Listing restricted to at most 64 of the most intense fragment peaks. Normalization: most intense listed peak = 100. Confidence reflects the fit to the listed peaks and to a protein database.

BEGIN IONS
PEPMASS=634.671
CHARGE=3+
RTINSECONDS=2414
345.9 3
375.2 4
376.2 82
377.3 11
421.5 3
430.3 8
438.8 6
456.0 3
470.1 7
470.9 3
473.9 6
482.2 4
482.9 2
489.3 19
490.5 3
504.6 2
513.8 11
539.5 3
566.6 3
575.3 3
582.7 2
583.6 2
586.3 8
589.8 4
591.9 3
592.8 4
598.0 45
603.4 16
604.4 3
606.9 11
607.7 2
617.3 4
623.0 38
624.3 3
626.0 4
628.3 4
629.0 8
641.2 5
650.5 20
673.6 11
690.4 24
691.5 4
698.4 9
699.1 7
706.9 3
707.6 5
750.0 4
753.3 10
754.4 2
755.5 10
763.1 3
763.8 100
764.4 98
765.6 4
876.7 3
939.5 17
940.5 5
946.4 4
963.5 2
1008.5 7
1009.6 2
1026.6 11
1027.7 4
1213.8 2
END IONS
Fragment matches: 376.2 (y1) | 489.3 (y2) | 603.4 (y3) | 690.4 (y4) | 876.7 (y5) | 438.8 (y5²⁺) | 963.5 (y6) | 575.3 (y7²⁺) | 755.5 (y10²⁺) | 753.3 (b4) | 939.5 (b5) | 1026.6 (b6) | 513.8 (b6²⁺) | 606.9 (b7²⁺) | 650.5 (b8²⁺) | 763.8 (b10²⁺) | 598.0 (b7-H2O²⁺) | 698.4 (b9-H2O²⁺) | 629.0 (precursor-H2O³⁺) | 377.3 (y1 isotope) | 490.5 (y2 isotope) | 691.5 (y4 isotope) | 754.4 (b4 isotope) | 940.5 (b5 isotope) | 1027.7 (b6 isotope)
ID: (tmt)-YTQMWSWSNIK(tmt)
ID confidence: 0.99
Modifications: a TMT 6/10/11-plex tag on the N-terminus and a TMT 6/10/11-plex tag on K11; Elemental formula: C83[13C]8H134N18[15N]2O22S; Calculated monoisotopic mass: 1900.9911 Da; Bonds covered: 8 of 10; From protein: Intermembrane lipid transfer protein VPS13C (VPS13C, Q709C8); Organism: Homo sapiens; Residues whose order the peaks leave open: T2-M4

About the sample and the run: The sample derives from Homo sapiens. The sample: material: cell line lysate. Digestion was done with trypsin. Data were collected with CID fragmentation on Orbitrap Fusion. Fragment tolerance: 0.5 m/z.